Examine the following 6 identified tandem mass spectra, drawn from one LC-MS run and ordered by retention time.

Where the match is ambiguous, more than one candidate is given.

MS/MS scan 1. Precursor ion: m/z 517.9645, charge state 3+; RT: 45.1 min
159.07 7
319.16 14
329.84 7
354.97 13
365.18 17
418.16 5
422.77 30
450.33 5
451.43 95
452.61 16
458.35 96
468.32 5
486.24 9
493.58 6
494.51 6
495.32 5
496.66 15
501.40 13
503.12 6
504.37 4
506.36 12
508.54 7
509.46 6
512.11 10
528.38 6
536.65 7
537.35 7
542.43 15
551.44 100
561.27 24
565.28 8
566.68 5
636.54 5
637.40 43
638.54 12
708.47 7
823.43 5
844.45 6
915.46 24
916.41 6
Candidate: [TMTpro]-GAQPADAWK[TMTpro]
Match confidence: 0.99
Elemental formula: C58[13C]14H112N14[15N]4O19
Theoretical neutral mass: 1550.8702 Da
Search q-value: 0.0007
Source protein: GTP cyclohydrolase 1 (Gch1, Q05915)
Order not fixed by the main ion series: G1-Q3
Ion assignments:
159.07 → imm W
319.16 → y2++
329.84 → b4++
354.97 → y3++
365.18 → b5++
422.77 → b6++
451.43 → y1+
452.61 → y1+ isotope
458.35 → b7++
496.66 → y6++
512.11 → precursor-H2O+++
542.43 → b8-H2O++
551.44 → b8++
561.27 → b3+
637.40 → y2+
638.54 → y2+ isotope
708.47 → y3+
823.43 → y4+
844.45 → b6+
915.46 → b7+
916.41 → b7+ isotope

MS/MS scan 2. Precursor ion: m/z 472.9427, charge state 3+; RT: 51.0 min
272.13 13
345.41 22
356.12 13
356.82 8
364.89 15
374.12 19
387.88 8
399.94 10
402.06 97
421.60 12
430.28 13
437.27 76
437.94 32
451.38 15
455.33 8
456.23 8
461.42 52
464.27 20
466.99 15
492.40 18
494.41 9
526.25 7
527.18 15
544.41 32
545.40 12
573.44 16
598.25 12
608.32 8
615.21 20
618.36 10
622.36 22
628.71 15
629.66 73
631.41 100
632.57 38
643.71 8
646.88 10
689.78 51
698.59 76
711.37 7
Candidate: [TMTpro]-EALALANGTPR
Match confidence: 0.99
Elemental formula: C55[13C]7H106N16[15N]2O19
Theoretical neutral mass: 1415.8057 Da
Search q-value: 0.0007
Source protein: Aldehyde dehydrogenase family 16 member A1 (Aldh16a1, Q571I9)
Order not fixed by the main ion series: A2-L3, G8-T9, P10-R11
Ion assignments:
272.13 → y2+
364.89 → y7++
402.06 → b5++
430.28 → y4+
437.27 → b6++
466.99 → precursor-H2O+++
492.40 → y10++
494.41 → b7++
526.25 → y5-H2O+
544.41 → y5+
545.40 → y5+ isotope
573.44 → b9++
615.21 → y6+
618.36 → b3+
711.37 → y7-NH3+

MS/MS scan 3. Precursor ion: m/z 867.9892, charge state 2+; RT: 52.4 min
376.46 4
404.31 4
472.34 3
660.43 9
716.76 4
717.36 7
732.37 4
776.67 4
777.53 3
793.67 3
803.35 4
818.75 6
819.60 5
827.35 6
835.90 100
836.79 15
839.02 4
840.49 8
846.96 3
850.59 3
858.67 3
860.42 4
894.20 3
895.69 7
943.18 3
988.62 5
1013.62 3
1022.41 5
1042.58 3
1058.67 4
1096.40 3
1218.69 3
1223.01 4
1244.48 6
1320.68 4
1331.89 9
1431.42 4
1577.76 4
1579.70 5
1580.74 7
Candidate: [TMTpro]-VSQLYM[Oxidation]NQK[TMTpro]
Match confidence: 0.90
Elemental formula: C64[13C]14H129N15[15N]4O22S
Theoretical neutral mass: 1733.9631 Da
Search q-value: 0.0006
Source protein: Glycogen phosphorylase, liver form (Pygl, Q9ET01)
Order not fixed by the main ion series: S2-L4, N7-K9
Ion assignments:
376.46 → a1+
404.31 → b1+
732.37 → b4+
840.49 → y4+
895.69 → b5+
1042.58 → b6+
1331.89 → y8+

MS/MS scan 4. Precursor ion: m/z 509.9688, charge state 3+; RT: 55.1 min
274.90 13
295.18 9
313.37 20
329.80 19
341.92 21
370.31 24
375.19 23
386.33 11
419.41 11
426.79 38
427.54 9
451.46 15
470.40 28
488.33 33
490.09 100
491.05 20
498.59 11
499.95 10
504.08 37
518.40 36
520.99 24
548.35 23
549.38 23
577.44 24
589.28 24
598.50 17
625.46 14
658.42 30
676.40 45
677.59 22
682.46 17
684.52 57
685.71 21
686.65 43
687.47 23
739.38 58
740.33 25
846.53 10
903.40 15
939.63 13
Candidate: [TMTpro]-NVASLGGHIISR
Match confidence: 0.99
Elemental formula: C60[13C]7H115N19[15N]2O19
Theoretical neutral mass: 1526.8854 Da
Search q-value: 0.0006
Source protein: Aldehyde oxidase 3 (Aox3, G3X982)
Order not fixed by the main ion series: N1-V2, I10-R12
Ion assignments:
313.37 → y5++
341.92 → y6++
370.31 → y7++
375.19 → y3+
426.79 → y8++
470.40 → y9++
488.33 → y4+
504.08 → precursor-H2O+++
518.40 → b2+
520.99 → b8++
577.44 → b9++
589.28 → b3+
625.46 → y5+
658.42 → b4-H2O+
676.40 → b4+
682.46 → y6+
739.38 → y7+
740.33 → y7+ isotope
846.53 → b6+
903.40 → b7+
939.63 → y9+

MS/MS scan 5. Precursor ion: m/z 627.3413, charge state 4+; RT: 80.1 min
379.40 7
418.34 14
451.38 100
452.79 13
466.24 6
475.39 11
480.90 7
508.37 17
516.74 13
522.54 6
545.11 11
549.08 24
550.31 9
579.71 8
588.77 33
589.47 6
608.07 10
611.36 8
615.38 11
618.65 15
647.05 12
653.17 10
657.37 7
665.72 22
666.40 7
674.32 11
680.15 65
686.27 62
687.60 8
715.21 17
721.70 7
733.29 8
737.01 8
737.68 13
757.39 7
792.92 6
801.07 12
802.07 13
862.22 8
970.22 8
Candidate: [TMTpro]-IPNQFQGSPPAPSDESVK[TMTpro]
Match confidence: 0.90
Elemental formula: C99[13C]14H178N24[15N]4O35
Theoretical neutral mass: 2505.3360 Da
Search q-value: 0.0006
Source protein: Heme-binding protein 1 (Hebp1, Q9R257)
Order not fixed by the main ion series: P2-Q4, Q6-S8, P12-V17
Ion assignments:
418.34 → b1+
451.38 → y1+
588.77 → b8++
611.36 → b3-H2O+
665.72 → y10++
686.27 → b10++
721.70 → b11++
757.39 → b4+
792.92 → y13-H2O++
802.07 → y13++
862.22 → b14-H2O++
970.22 → b16-H2O++

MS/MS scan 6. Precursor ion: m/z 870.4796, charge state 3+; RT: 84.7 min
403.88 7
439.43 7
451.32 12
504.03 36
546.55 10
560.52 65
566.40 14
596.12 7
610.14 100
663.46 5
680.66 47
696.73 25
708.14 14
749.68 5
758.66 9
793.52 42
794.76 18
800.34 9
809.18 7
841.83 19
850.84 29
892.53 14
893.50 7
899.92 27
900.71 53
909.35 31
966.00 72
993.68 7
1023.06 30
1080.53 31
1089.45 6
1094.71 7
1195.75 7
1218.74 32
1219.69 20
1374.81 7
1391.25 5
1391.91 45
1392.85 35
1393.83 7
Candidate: [TMTpro]-GC[Carbamidomethyl]FHAEIVPVTTTVLNDK[TMTpro]
Match confidence: 0.99
Elemental formula: C104[13C]14H191N25[15N]4O34S
Theoretical neutral mass: 2608.4180 Da
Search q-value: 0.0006
Source protein: 3-ketoacyl-CoA thiolase B, peroxisomal (Acaa1b, Q8VCH0)
Order not fixed by the main ion series: G1-H4, P9-V10
Ion assignments:
403.88 → b4++
439.43 → b5++
451.32 → y1+
504.03 → b6++
560.52 → b7++
566.40 → y2+
610.14 → b8++
663.46 → y3-NH3+
680.66 → y3+
696.73 → y10++
708.14 → b10++
749.68 → b11-H2O++
758.66 → b11++
793.52 → y4+
809.18 → b12++
850.84 → b13-H2O++
892.53 → y5+
893.50 → y5+ isotope
899.92 → b14-H2O++
909.35 → b14++
966.00 → b15++
993.68 → y6+
1080.53 → b17++
1094.71 → y7+
1195.75 → y8+
1218.74 → b8+
1219.69 → b8+ isotope
1374.81 → y10-NH3+
1391.91 → y10+
1392.85 → y10+ isotope

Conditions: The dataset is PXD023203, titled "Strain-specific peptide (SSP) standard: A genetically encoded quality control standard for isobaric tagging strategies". The sample comes from Mus musculus. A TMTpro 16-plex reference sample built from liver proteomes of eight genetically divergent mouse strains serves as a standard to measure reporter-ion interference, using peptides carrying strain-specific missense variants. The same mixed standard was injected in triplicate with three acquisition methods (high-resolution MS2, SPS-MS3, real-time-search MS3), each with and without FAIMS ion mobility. The proteins were cleaved with trypsin. Acquisition details: instrument Orbitrap Eclipse, fragmentation CID. MS2 resolution: low (0.5 m/z tolerance).